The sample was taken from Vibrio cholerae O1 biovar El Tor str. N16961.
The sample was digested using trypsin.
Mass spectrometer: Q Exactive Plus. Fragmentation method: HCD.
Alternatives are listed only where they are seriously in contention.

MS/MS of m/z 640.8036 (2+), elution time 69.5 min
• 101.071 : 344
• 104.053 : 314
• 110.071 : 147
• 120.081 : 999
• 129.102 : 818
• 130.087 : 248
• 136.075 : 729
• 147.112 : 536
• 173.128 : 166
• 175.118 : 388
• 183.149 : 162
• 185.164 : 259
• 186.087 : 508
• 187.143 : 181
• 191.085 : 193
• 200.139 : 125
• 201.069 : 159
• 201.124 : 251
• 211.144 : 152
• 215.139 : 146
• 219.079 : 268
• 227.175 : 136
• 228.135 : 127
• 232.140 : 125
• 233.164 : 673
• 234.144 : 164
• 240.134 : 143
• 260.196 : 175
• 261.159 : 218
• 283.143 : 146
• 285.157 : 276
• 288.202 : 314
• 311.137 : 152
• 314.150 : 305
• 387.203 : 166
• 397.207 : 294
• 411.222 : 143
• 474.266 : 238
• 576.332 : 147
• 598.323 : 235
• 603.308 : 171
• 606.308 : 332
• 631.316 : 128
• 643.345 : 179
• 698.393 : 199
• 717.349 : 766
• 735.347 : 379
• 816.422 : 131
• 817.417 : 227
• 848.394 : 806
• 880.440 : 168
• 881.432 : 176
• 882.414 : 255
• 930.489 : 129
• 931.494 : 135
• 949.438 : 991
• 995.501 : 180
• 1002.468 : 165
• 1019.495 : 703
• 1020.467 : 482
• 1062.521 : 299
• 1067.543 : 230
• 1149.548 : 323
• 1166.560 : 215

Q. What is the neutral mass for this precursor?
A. 1279.593 Da = 2 × (m/z − 1.00728).

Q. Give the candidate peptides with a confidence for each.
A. MSLTMNEGEIR
Estimated confidence: very strong

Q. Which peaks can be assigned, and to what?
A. 104.053 (imm(M)), 175.118 (y1), 191.085 (a2), 201.069 (b2-H2O), 219.079 (b2), 288.202 (y2), 314.150 (b3-H2O), 474.266 (y4), 603.308 (y5), 717.349 (y6), 848.394 (y7), 949.438 (y8), 1062.521 (y9), 1149.548 (y10)

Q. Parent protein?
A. Peptide ABC transporter, ATP-binding protein (VC_1683, Q9KRF9), residues 26 to 36.

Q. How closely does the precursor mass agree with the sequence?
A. The theoretical m/z is 640.8023, which gives an error of +2.0 ppm.